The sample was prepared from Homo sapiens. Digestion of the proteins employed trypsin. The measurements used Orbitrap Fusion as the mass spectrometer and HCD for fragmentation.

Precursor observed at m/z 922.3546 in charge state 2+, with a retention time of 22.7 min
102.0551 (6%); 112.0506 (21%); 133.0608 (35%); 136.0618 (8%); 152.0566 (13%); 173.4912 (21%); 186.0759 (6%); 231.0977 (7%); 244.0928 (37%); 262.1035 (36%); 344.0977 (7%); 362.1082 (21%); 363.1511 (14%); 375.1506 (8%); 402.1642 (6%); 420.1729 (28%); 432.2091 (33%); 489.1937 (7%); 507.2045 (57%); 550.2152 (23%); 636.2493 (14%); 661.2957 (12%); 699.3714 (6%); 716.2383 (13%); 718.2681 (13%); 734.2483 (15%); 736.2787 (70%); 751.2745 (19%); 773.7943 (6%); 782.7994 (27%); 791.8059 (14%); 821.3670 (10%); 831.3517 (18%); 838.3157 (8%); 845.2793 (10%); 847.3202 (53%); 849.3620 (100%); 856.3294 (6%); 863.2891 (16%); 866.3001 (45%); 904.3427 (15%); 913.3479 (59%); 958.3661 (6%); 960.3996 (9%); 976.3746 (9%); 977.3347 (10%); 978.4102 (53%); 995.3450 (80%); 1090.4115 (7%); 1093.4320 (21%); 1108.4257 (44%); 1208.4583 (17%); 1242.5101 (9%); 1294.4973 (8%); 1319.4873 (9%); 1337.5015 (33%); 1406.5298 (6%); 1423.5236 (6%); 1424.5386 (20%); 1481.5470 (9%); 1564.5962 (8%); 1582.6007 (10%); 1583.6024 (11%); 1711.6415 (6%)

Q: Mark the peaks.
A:
133.06 y1 +N
262.10 y2 +E
363.15 y3 +T
420.17 y4 +G
507.20 y5 +S
636.25 y6 +E
751.27 y7 +D
866.30 y8 +D
995.35 y9 +E
1108.43 y10 +I
1294.50 y12 +GE
1423.52 y13 +E
550.22 b5
736.28 b7 +GE
849.36 b8 +I
978.41 b9 +E
1093.43 b10 +D
1208.46 b11 +D
1337.50 b12 +E
1424.54 b13 +S
1481.55 b14 +G
1582.60 b15 +T
1711.64 b16 +E
244.09 y2-H2O
402.16 y4-H2O
489.19 y5-H2O
734.25 y7-NH3
977.33 y9-H2O
1090.41 y10-H2O
718.27 b7-H2O
831.35 b8-H2O
960.40 b9-H2O
1319.49 b12-H2O
1406.53 b13-H2O
1564.60 b15-H2O
821.37 a8
913.35 prec-H2O++
231.10 TE internal
375.15 ESGT internal
102.06 immonium E
1583.60 b15 isotope

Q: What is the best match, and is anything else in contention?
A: FSGEEGEIEDDESGTEN
Confidence: 0.98

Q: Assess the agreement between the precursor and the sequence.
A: The theoretical m/z is 922.3530, which gives an error of +1.7 ppm.

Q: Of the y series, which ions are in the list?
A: y1, y2, y3, y4, y5, y6, y7, y8, y9, y10, y12 and y13.